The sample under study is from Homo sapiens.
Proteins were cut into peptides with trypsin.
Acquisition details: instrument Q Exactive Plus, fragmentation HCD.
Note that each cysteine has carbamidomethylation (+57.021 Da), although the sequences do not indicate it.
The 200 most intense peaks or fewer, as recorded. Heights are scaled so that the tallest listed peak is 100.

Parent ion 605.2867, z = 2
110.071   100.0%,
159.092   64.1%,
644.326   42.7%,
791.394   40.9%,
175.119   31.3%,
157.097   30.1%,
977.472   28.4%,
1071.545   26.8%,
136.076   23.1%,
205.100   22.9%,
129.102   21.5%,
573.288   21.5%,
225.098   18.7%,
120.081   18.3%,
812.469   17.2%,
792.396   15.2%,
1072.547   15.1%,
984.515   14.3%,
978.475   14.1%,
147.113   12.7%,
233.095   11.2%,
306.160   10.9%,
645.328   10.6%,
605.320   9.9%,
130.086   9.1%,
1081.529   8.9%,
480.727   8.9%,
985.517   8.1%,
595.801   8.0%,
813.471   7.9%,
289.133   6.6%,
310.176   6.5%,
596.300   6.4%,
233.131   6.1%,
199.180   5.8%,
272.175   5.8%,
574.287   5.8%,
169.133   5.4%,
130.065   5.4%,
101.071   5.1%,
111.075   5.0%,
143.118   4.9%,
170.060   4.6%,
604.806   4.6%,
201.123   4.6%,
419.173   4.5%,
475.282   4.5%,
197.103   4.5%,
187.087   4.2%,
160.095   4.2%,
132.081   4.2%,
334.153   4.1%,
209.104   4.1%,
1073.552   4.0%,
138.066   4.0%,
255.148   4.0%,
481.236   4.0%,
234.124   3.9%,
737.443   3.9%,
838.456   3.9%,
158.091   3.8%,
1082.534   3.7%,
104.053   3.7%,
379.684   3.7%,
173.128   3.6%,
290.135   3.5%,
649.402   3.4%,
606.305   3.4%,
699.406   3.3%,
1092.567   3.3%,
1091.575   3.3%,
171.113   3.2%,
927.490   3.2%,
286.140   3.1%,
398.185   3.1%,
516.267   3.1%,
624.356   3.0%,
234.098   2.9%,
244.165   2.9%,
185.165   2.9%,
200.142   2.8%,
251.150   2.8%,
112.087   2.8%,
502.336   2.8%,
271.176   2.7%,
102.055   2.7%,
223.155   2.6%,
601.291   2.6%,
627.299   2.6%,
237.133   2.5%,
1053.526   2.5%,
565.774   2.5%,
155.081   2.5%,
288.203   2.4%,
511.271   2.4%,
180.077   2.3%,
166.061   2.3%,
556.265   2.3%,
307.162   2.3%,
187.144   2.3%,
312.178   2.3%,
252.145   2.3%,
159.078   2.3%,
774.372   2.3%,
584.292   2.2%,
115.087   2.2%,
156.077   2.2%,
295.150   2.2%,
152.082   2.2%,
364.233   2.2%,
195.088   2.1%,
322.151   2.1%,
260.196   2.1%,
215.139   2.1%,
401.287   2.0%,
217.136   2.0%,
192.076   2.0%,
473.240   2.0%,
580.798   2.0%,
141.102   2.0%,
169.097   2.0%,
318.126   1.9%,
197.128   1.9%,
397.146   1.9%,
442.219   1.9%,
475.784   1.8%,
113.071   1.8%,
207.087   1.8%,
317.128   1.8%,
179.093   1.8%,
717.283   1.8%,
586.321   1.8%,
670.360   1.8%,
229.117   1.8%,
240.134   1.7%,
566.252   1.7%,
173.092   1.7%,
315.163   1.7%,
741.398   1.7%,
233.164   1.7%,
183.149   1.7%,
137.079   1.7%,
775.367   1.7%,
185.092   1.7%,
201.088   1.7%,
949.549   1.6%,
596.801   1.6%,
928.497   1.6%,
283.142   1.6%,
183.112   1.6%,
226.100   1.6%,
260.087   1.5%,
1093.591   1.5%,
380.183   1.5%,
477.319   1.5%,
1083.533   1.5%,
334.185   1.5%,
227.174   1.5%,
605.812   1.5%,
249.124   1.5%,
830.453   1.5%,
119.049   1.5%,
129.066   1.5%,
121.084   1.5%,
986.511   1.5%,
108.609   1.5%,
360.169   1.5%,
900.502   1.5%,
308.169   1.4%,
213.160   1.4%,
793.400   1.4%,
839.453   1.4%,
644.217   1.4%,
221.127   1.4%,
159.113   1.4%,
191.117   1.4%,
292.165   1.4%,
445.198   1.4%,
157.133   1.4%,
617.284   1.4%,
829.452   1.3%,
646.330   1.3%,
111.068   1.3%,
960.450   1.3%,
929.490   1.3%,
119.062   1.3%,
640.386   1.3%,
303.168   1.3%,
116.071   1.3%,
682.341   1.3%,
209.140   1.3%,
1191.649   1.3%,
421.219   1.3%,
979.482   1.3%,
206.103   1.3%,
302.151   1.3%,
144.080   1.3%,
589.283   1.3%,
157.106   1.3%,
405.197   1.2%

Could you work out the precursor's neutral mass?
A neutral mass of 1208.559 Da follows from (m/z − 1.00728) × 2.

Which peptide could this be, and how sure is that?
TMWFAGGFHR [99%]

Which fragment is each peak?
175.119 is y1; 312.178 is y2; 516.267 is y4; 573.288 is y5; 644.326 is y6; 791.394 is y7; 977.472 is y8; 233.095 is b2; 419.173 is b3; 157.106 is y1-H2O; 158.091 is y1-NH3; 295.150 is y2-NH3; 442.219 is y3-NH3; 556.265 is y5-NH3; 627.299 is y6-NH3; 774.372 is y7-NH3; 960.450 is y8-NH3; 480.727 is y8-NH3(2+); 205.100 is a2; 101.071 is internal AG-CO; 129.066 is internal AG; 306.160 is internal WF-CO; 318.126 is internal MW; 334.153 is internal WF; 104.053 is M immonium; 110.071 is H immonium; 112.087 is R-NH3 immonium; 120.081 is F immonium; 159.092 is W immonium; 111.075 is H immonium M+1; 121.084 is F immonium M+1; 160.095 is W immonium M+1; 206.103 is a2 M+1; 234.098 is b2 M+1; 307.162 is internal WF-CO M+1; 574.287 is y5 M+1; 645.328 is y6 M+1; 646.330 is y6 M+2; 792.396 is y7 M+1; 793.400 is y7 M+2; 978.475 is y8 M+1; 979.482 is y8 M+2

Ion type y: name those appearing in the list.
y1, y2, y4, y5, y6, y7 and y8.

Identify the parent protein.
Lysophosphatidylcholine acyltransferase 1 (LPCAT1, Q8NF37), residues 105 to 114.